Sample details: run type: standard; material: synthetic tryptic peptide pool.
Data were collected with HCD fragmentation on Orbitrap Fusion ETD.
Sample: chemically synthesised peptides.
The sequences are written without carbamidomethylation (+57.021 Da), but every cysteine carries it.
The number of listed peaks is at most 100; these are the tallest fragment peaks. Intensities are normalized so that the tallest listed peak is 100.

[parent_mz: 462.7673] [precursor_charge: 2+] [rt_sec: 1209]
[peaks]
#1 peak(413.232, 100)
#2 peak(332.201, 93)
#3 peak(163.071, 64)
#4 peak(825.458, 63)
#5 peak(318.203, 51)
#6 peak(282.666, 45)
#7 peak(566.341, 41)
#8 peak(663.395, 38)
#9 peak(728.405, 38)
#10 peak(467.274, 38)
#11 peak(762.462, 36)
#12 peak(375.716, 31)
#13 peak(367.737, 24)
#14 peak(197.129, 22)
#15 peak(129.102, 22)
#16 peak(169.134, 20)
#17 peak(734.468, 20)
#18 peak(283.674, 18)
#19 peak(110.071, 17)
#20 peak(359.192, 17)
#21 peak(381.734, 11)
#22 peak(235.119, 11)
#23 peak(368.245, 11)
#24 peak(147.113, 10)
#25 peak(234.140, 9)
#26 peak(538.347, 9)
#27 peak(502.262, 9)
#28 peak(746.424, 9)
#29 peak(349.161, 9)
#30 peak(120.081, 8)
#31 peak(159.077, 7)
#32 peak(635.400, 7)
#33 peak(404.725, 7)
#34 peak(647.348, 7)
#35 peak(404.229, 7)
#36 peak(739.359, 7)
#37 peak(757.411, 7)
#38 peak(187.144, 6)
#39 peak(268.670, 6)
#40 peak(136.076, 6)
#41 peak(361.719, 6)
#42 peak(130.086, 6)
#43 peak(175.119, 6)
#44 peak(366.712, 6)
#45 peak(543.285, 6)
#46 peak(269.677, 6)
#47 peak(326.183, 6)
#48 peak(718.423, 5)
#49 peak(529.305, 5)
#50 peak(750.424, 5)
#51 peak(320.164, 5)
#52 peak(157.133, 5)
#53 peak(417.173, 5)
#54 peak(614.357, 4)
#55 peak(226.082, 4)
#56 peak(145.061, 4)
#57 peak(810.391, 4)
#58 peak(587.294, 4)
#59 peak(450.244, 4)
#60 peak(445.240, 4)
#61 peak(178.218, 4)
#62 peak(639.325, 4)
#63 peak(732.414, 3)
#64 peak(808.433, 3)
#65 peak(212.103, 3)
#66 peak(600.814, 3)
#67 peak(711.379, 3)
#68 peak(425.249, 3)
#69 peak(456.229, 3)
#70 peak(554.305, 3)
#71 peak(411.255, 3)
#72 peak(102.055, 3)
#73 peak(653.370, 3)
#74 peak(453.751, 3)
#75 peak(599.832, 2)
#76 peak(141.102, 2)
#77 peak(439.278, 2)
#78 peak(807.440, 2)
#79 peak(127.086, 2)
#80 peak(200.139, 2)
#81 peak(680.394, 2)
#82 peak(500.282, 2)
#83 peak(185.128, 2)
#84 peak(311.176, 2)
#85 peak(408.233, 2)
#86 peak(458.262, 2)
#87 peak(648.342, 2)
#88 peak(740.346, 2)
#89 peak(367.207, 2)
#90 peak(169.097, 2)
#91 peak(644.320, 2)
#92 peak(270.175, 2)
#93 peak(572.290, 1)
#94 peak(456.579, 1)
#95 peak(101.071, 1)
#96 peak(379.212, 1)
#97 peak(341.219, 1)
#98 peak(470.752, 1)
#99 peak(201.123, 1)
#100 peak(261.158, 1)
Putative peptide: VPNRVPVSG, probability 0.99
Cleavages seen: 8 of 8
Measured neutral mass: 923.520 Da
Specificity: one end was not made by the enzyme
Order not fixed by the main ion series: none
Assigned peaks: 413.232 (y(8)^2+), 332.201 (b(6)^2+), 163.071 (y(2)), 825.458 (y(8)), 566.341 (b(5)), 663.395 (b(6)), 728.405 (y(7)), 467.274 (b(4)), 762.462 (b(7)), 197.129 (b(2)), 169.134 (a(2)), 734.468 (a(7)), 283.674 (b(5)^2+), 359.192 (y(4)), 381.734 (b(7)^2+), 234.140 (b(4)^2+), 538.347 (a(5)), 635.400 (a(6)), 404.725 (y(8)-18^2+ 13C), 404.229 (y(8)-18^2+), 614.357 (y(6)), 145.061 (y(2)-18), 450.244 (b(4)-17), 808.433 (y(8)-17), 212.103 (int(PN)), 711.379 (y(7)-17), 425.249 (b(8)^2+), 439.278 (a(4)), 807.440 (y(8)-18), 458.262 (y(5))